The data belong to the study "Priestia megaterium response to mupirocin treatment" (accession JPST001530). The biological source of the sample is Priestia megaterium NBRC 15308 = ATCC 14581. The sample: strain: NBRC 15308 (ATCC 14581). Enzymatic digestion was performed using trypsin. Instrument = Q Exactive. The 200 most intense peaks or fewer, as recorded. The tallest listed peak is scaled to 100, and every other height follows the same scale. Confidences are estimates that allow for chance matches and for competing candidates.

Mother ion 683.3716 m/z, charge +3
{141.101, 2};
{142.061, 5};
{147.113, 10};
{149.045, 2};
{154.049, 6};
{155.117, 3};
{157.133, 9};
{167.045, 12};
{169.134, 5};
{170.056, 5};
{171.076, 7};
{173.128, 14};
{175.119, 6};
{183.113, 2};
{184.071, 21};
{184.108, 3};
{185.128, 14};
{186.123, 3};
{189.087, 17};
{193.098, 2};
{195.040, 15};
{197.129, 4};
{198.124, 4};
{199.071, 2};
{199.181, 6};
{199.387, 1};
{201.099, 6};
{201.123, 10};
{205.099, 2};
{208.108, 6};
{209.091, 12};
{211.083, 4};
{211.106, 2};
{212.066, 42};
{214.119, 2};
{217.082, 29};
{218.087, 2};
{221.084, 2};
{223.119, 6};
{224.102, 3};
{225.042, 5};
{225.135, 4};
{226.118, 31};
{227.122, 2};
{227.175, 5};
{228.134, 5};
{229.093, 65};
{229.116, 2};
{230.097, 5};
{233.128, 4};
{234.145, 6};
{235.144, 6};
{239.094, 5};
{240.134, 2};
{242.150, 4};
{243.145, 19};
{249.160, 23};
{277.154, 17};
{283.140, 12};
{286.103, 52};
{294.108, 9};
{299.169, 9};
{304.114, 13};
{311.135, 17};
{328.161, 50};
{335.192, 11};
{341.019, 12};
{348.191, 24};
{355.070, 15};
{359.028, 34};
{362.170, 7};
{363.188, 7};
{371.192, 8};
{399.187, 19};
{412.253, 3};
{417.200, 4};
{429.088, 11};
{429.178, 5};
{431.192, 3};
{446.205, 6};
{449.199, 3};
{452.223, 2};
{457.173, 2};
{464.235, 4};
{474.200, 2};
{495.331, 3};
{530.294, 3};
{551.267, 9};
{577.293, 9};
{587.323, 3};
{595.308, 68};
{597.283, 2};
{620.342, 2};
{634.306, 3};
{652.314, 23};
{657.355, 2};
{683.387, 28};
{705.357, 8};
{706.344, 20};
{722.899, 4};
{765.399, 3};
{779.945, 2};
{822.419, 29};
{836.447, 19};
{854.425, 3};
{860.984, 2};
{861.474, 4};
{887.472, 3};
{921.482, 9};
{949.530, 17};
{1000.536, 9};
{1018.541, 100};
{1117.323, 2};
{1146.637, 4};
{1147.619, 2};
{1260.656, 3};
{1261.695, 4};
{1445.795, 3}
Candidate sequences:
1. NNVYIALNKPVGITSTSEK (0.99)
Modified residues: none
Molecular formula: C90H150N24O30
Intensity explained: 35%
Organism: Priestia megaterium
Measured neutral mass: 2047.093 Da
Interpreted peaks: y1 = 147.113; y3 = 363.188; y4 = 464.235; y5 = 551.267; y6 = 652.314; y7 = 765.399; y8 = 822.419; y9 = 921.482; y10 = 1018.541; y11 = 1146.637; y14++ = 722.899; y16++ = 860.984; b2 = 229.093; b3 = 328.161; y6-H2O = 634.306; y10-H2O = 1000.536; b2-H2O = 211.083; b2-NH3 = 212.066; b3-NH3 = 311.135; b4-NH3 = 474.200; a2 = 201.099; int ALN = 299.169; int YIA = 348.191; int IALN = 412.253; b2 M+1 = 230.097
Looks chimeric with: SESIIIQPYTSK, charge 2, m/z 683.37; its peaks: b2 = 217.082; y2 = 234.145; b3 = 304.114; y3 = 335.192; b4 = 417.200; y5 = 595.308; y7 = 836.447; y8 = 949.530